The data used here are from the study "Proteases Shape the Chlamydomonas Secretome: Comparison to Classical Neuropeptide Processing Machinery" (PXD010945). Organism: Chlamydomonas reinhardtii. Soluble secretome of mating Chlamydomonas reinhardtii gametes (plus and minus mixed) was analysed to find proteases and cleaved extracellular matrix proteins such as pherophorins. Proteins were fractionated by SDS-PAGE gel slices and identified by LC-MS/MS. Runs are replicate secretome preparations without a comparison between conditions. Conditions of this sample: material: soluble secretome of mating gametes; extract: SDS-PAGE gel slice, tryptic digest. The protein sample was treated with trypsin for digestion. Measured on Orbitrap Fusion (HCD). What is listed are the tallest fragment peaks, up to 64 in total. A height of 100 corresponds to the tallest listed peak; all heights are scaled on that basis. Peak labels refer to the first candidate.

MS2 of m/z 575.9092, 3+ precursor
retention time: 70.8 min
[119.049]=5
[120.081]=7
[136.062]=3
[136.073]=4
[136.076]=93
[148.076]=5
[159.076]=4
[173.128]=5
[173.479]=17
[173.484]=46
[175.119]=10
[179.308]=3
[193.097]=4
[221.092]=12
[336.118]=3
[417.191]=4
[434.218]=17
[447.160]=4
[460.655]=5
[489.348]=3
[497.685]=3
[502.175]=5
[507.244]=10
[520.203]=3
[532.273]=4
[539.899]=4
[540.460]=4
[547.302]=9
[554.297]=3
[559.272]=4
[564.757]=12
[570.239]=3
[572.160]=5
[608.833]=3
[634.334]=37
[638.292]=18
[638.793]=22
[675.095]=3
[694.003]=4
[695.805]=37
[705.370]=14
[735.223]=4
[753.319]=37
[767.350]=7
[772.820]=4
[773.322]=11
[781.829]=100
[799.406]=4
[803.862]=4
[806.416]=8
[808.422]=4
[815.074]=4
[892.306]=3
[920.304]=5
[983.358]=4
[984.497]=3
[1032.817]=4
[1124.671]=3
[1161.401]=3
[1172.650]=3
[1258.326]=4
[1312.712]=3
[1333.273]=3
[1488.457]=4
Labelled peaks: y1 (175.119), y3 (434.218), y4 (547.302), y5 (634.334), y6 (705.370), y7 (806.416), y10(2+) (564.757), y11(2+) (638.292), y12(2+) (695.805), y13(2+) (753.319), y14(2+) (781.829), b2 (221.092), b3 (336.118), b6 (735.223), b8 (920.304), y3-NH3 (417.191), y14-H2O(2+) (772.820), y14-NH3(2+) (773.322), b11-H2O (1161.401), a2 (193.097), a8 (892.306), prec-NH3(3+) (570.239), internal AS (159.076), imm F (120.081), imm Y (136.076), y11(2+) isotope (638.793)
Candidate: YGDDFDGQTASLC[+57.0215]VR and a sodium ion in place of a proton (+21.982 Da), position not fixed by the fragments
How sure: 90%
Other candidates: nothing close